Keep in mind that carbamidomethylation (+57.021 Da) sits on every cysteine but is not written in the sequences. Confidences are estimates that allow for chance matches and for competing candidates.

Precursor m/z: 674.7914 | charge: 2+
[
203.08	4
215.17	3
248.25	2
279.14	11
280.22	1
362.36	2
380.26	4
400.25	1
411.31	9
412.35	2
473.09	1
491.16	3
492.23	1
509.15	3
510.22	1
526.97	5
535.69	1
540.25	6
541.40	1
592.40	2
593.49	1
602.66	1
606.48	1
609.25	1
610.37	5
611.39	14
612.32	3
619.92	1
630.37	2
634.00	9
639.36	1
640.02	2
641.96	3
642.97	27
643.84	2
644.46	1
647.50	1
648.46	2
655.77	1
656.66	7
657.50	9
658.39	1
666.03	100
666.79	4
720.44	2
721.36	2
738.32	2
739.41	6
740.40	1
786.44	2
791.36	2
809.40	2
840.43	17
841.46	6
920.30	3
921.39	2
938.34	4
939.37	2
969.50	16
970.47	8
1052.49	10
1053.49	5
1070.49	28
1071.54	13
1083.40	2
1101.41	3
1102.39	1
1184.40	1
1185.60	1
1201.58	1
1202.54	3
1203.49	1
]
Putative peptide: MM[Oxidation]TETQAEYTK
Certainty: 0.80
Close rivals: M[Oxidation]MTETQAEYTK, probability 0.20
Measured neutral mass: 1347.568 Da
Assigned peaks for the leading candidate: 248.25 [y2], 279.14 [b2], 380.26 [b3], 411.31 [y3], 412.35 [y3 isotope], 491.16 [b4-H2O], 492.23 [b4-H2O isotope], 509.15 [b4], 510.22 [b4 isotope], 540.25 [y4], 541.40 [y4 isotope], 610.37 [b5], 611.39 [y5], 612.32 [y5 isotope], 666.03 [p-H2O++], 739.41 [y6], 740.40 [y6 isotope], 791.36 [b7-H2O], 840.43 [y7], 841.46 [y7 isotope], 920.30 [b8-H2O], 938.34 [b8], 939.37 [b8 isotope], 969.50 [y8], 970.47 [y8 isotope], 1052.49 [y9-H2O], 1070.49 [y9], 1071.54 [y9 isotope], 1101.41 [b9], 1102.39 [b9 isotope], 1202.54 [b10], 1203.49 [b10 isotope]

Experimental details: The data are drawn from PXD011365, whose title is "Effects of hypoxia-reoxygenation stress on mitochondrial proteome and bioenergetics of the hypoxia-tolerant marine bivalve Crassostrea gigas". In terms of species, the sample is from Magallana gigas. Protease used: trypsin. Method used for fragmentation: CID. Expect fragment mass errors of up to 0.5 m/z.